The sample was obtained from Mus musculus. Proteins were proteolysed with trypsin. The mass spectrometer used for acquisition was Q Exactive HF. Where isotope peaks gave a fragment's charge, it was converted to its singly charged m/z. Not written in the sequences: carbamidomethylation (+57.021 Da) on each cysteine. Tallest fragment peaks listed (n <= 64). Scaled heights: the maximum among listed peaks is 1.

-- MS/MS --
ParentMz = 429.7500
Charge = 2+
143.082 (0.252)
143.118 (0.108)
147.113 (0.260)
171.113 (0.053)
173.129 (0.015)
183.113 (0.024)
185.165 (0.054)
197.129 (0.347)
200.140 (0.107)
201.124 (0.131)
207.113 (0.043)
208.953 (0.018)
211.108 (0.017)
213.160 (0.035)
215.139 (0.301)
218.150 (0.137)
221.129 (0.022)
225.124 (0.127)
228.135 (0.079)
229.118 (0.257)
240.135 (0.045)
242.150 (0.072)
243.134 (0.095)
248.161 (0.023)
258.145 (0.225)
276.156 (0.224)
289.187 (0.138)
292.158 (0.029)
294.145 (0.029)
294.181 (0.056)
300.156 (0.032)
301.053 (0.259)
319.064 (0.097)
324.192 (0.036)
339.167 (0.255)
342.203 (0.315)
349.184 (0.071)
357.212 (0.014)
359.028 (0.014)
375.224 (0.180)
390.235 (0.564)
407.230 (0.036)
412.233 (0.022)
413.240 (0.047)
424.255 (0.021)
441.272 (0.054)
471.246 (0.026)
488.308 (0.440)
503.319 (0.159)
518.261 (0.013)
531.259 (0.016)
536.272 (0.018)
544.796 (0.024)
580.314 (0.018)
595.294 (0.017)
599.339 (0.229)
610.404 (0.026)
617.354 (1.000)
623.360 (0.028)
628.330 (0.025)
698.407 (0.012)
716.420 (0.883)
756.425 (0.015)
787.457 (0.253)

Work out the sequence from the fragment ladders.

Since the precursor at m/z 429.7500 has charge 2+, its neutral mass is 857.485 Da.

y ions, from the C-terminus, starting at water plus a proton (19.018):
y1 147.113: +128.095 = K
y2 276.156: +129.043 = E
y3 375.224: +99.068 = V
y4 488.308: +113.084 = L/I
y5 617.354: +129.046 = E
y6 716.420: +99.066 = V
y7 787.457: +71.037 = A
From the last y ion up to MH+: 71.04 = A

b ions read from the N-terminal end; the starting point is a proton (1.007):
b2 143.082: +142.075 = a gap consistent with A + A
b3 242.150: +99.068 = V

The spectrum is assigned to AAVELVEK, calculated mass 857.486 Da. These steps cannot tell L from I.

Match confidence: 99%
Fragment matches: {"617.354": "y5", "716.420": "y6", "488.308": "y4", "342.203": "int(VEL)", "215.139": "int(EL-28)", "147.113": "y1", "229.118": "int(VE)", "787.457": "y7", "143.082": "b2", "599.339": "y5-18", "258.145": "y2-18", "276.156": "y2", "375.224": "y3", "201.124": "int(VE-28)", "225.124": "int(EL-18)", "143.118": "int(AV-28)", "243.134": "int(EL)", "242.150": "b3", "441.272": "int(VELV)", "185.165": "int(LV-28)", "171.113": "int(AV)", "413.240": "int(AVEL)", "324.192": "int(VEL-18)", "213.160": "int(LV)", "300.156": "int(AVE)", "471.246": "int(ELVE)", "211.108": "int(VE-18)", "357.212": "y3-18", "698.407": "y6-18"}